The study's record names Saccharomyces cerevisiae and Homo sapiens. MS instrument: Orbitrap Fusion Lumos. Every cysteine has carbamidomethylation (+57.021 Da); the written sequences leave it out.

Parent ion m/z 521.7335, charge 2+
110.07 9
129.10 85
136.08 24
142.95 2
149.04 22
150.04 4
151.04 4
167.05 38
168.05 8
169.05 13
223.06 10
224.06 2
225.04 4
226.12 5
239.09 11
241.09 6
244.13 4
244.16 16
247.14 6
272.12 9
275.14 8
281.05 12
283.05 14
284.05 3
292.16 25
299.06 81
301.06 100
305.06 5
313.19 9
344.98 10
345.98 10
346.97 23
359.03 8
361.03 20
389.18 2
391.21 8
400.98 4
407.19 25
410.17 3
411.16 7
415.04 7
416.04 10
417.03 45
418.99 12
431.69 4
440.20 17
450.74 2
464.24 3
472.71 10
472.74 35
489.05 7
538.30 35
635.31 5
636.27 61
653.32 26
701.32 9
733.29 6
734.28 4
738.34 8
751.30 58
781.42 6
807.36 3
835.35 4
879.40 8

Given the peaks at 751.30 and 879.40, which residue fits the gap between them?
With a residue mass of 128.09, lysine (K) matches the gap of 128.10.

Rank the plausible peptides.
YKDPQS[Phospho]PK
Match probability: 99%
Other candidates: n/a

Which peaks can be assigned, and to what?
{"129.10": "y1-H2O", "136.08": "immonium Y", "244.16": "y2", "275.14": "b2-NH3", "292.16": "b2", "313.19": "y3-H3PO4", "389.18": "b3-H2O", "391.21": "y7-H3PO4^2", "407.19": "b3", "411.16": "y3", "431.69": "y7-NH3^2", "440.20": "y7^2", "472.74": "precursor-H3PO4^2", "538.30": "y5-H3PO4", "636.27": "y5", "653.32": "y6-H3PO4", "701.32": "b6-H3PO4", "733.29": "y6-H2O", "734.28": "y6-NH3", "751.30": "y6", "781.42": "y7-H3PO4", "879.40": "y7"}

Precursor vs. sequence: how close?
The theoretical m/z is 521.7339, which gives an error of -0.7 ppm.

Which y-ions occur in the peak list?
y2, y3, y5, y6 and y7.

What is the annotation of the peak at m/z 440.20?
That peak, m/z 440.20, is y7^2: the last 7 residues (KDPQSPK), charge 2+.

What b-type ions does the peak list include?
b2 and b3.